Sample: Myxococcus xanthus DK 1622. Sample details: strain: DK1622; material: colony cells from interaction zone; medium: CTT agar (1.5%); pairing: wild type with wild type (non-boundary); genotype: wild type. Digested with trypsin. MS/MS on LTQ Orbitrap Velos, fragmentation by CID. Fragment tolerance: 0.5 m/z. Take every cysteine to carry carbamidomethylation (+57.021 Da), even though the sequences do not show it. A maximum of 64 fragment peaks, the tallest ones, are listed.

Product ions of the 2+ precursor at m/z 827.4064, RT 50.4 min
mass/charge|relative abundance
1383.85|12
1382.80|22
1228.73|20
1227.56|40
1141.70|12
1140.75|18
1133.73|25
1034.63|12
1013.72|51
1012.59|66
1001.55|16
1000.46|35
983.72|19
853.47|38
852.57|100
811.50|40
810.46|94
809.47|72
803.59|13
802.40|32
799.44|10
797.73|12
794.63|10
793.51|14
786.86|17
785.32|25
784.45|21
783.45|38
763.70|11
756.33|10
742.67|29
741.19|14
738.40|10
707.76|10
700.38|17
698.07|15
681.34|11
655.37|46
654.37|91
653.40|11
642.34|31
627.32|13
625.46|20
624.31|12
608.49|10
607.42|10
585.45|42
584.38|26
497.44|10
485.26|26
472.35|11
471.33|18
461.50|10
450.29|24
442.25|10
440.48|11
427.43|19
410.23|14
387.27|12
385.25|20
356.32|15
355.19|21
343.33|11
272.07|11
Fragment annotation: 272.07 y2; 385.25 y3; 654.37 y6; 852.57 y8; 1012.59 y9; 1227.56 y11; 742.67 y14++; 642.34 b7; 802.40 b8; 1000.46 b10; 1382.80 b14; 738.40 y7-NH3; 410.23 b5-NH3; 624.31 b7-H2O; 785.32 b8-NH3; 655.37 y6 M+1; 803.59 b8 M+1; 853.47 y8 M+1; 1001.55 b10 M+1; 1013.72 y9 M+1; 1228.73 y11 M+1; 1383.85 b14 M+1
Assignment: AVANASQCPTPGDLPR
ID confidence: high
Mods: only the fixed ones | Chemical formula: C68H112N22O24S | Calculated mass: 1652.7941 Da | Mass error: +2.5 ppm | Explained intensity: 47% | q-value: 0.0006 | Organism: Myxococcus xanthus | Termini: one end was not made by the enzyme | Order not shown by the fragments: A1-V2, A3-A5, S6-Q7, P9-T10, P11-D13, P15-R16